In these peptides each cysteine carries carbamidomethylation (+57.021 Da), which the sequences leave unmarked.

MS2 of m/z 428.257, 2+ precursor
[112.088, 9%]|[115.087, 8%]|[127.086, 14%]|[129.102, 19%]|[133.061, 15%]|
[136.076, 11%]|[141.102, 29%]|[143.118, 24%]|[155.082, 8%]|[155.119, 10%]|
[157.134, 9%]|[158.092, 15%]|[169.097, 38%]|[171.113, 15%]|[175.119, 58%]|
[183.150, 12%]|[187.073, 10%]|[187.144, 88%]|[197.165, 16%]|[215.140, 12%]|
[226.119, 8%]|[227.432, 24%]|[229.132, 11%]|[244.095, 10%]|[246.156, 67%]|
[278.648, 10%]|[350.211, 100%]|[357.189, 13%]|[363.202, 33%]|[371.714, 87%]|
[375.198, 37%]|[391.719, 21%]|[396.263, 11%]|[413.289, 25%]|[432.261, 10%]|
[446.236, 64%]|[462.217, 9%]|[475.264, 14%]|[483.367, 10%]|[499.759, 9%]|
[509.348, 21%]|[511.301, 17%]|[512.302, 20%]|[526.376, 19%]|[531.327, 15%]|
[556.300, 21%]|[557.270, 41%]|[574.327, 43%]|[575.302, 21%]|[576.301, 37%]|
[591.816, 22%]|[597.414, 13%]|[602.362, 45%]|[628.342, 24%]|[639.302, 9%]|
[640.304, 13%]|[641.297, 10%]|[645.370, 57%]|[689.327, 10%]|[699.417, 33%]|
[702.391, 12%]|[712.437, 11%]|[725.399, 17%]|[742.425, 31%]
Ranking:
1. IPAVK[Carbamyl]ER (0.85)
Modified residues: carbamylation on K5
Theoretical neutral mass: 854.4974 Da
Bond coverage: 5 of 6
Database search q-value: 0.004
Protein match: Heat shock protein 105 kDa (HSPH1, Q92598)
Residues: 347-353
Species: Homo sapiens
Measured neutral mass: 854.499 Da
Stretches of unproven order: K5-E6
Fragment annotation: 112.088 (Imm-R-17); 158.092 (y_1-17); 175.119 (y_1); 183.150 (a_2); 363.202 (y_6-17^2); 371.714 (y_6^2); 475.264 (y_3); 574.327 (y_4); 628.342 (y_5-17); 645.370 (y_5); 725.399 (y_6-17); 742.425 (y_6)

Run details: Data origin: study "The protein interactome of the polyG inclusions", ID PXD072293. This one is from Homo sapiens. Sample conditions: strain: HEK293T; material: cells; genotype: nuclear polyG-EGFP overexpression; treatment: transfection with polyG-EGFP plasmid; time: 48 hours post transfection; extract: purified sarcosyl-insoluble inclusion fraction. enzyme=trypsin. MS2 spectra: HCD, acquired on timsTOF Pro.